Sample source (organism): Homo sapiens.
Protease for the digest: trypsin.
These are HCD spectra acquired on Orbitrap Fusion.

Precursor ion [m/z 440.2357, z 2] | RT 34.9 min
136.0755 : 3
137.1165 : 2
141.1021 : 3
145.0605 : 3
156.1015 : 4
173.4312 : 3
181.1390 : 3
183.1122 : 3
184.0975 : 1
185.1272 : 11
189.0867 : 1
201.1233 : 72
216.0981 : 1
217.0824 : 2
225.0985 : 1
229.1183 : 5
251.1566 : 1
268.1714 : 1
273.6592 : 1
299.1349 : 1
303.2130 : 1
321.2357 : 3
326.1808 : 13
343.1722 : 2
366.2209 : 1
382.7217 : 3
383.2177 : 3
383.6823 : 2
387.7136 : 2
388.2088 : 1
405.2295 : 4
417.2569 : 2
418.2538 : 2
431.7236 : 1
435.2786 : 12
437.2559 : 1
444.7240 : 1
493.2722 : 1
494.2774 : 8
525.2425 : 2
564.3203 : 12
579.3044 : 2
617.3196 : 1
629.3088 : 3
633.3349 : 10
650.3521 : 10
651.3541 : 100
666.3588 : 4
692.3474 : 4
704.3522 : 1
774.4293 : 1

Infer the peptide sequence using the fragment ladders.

The 2+ precursor ion, m/z 440.2357, has neutral mass 878.457 Da.

y ions in order from the C-terminus, measured from water plus a proton (19.018):
y1 185.1272: +166.1094 = R(+10.01)
y2 321.2357: +136.1085 = K(+8.01)
y3 435.2786: +114.0429 = N
y4 564.3203: +129.0417 = E
y5 651.3541: +87.0338 = S
From the last y ion to the intact peptide (MH+): 228.11 = a gap that may be D + L/I, or E + V, or M + P (this step gives no order)

Combined: (228.11 Da)SENK[Label:13C(6)15N(2)]R[Label:13C(6)15N(4)]. These steps give only the mass of each gap.

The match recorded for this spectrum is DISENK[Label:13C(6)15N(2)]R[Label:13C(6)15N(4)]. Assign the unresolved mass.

228.11 = DI (calculated 228.111)
The whole peptide comes to 878.458 Da, against 878.457 measured.

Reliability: secure, 99%
Peak annotations:
185.1272	y1
189.0867	int(SE-CO)
201.1233	a2
217.0824	int(SE)
229.1183	b2
273.6592	y4-H2O 2+
321.2357	y2
326.1808	y5 2+
382.7217	y6 2+
418.2538	y3-NH3
431.7236	precursor-NH3 2+
435.2786	y3
564.3203	y4
651.3541	y5